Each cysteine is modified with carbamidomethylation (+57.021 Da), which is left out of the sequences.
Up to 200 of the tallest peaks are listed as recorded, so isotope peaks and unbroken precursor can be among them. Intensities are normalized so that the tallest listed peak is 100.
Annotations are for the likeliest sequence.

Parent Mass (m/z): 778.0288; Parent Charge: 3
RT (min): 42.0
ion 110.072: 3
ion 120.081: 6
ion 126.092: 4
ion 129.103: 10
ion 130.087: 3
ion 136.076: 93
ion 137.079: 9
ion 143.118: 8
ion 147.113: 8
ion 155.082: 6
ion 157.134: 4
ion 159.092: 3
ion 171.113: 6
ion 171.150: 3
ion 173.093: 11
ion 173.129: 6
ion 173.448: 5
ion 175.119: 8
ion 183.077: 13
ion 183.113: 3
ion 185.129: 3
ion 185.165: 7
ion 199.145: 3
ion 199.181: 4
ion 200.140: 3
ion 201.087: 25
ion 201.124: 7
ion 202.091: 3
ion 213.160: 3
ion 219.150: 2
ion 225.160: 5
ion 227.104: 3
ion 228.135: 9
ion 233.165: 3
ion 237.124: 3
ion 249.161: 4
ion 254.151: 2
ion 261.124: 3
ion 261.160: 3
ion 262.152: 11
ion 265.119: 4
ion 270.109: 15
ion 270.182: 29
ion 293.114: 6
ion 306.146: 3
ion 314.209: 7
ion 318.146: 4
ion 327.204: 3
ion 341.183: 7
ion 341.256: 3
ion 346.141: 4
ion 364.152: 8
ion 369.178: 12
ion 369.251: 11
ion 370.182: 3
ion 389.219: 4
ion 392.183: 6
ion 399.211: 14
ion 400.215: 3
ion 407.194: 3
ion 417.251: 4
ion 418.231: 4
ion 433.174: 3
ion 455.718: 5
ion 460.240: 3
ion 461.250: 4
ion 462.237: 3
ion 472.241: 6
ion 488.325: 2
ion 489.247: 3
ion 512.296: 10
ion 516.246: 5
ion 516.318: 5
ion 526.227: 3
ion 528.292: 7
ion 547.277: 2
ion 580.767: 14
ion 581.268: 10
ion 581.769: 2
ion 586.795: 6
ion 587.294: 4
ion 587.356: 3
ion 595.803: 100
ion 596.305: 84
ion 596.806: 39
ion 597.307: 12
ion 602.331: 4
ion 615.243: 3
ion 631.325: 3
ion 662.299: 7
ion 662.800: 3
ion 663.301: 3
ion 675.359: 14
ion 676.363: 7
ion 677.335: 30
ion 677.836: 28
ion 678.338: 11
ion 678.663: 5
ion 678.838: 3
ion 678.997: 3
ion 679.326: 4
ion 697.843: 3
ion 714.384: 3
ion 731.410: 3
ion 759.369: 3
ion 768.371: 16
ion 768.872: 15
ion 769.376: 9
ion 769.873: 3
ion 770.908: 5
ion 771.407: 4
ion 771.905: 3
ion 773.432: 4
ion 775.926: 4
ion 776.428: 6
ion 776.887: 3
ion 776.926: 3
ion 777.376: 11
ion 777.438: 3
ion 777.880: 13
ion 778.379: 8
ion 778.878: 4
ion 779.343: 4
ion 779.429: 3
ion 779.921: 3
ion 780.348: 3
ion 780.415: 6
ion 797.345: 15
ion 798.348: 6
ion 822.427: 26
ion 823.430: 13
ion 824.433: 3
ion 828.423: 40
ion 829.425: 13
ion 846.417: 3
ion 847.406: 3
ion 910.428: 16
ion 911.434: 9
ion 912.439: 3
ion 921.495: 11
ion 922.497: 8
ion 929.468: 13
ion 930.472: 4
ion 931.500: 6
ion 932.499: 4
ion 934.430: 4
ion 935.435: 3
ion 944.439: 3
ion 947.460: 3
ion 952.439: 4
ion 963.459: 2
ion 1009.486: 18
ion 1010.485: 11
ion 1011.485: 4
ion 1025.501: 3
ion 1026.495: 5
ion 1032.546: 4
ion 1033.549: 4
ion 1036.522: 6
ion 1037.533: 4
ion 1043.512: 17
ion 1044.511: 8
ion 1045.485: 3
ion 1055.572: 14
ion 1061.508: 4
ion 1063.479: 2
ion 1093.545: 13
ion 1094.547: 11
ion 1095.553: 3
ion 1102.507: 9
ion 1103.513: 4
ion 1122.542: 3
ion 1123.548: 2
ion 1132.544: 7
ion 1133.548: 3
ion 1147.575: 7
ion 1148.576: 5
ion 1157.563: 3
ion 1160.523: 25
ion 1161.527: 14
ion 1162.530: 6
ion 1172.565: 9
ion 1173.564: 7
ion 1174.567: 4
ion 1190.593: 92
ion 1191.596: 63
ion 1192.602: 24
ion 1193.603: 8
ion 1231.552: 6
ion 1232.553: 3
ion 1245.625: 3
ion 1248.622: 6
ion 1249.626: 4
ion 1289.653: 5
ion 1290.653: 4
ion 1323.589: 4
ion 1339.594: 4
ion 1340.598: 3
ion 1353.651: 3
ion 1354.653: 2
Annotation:
147.113	y(1)
934.430	y(8)
1063.479	y(9)
1160.523	y(10)
580.767	y(10)++
1323.589	y(11)
662.299	y(11)++
768.371	y(13)++
797.345	b(7)
910.428	b(8)
455.718	b(8)++
1172.565	b(10)
129.103	y(1)-H2O
130.087	y(1)-NH3
759.369	y(13)-H2O++
346.141	ESF-H2O internal
364.152	ESF internal
110.072	imm H
120.081	imm F
136.076	imm Y
137.079	imm Y isotope
581.268	y(10)++ isotope
581.769	y(10)++ 2nd isotope
662.800	y(11)++ isotope
663.301	y(11)++ 2nd isotope
768.872	y(13)++ isotope
769.376	y(13)++ 2nd isotope
769.873	y(13)++ 3rd isotope
798.348	b(7) isotope
911.434	b(8) isotope
912.439	b(8) 2nd isotope
935.435	y(8) isotope
1161.527	y(10) isotope
1162.530	y(10) 2nd isotope
1173.564	b(10) isotope
1174.567	b(10) 2nd isotope
Proposed sequence: HNITDSEIVYPESFEADTHK [very likely, 90%]
Modified residues: none
Theoretical neutral mass: 2331.0655 Da
Explained intensity: 20%
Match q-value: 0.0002

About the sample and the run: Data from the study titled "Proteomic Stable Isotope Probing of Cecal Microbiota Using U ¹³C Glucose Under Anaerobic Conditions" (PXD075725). The sample: organism: mouse cecal microbiota; treatment: 100% U-13C glucose labelling; medium: deoxygenated M9 medium with 0.3 g/L sodium thioglycolate; setting: anaerobic incubation. Proteolytic enzyme: trypsin. Which instrument and fragmentation? Orbitrap Fusion Lumos and HCD.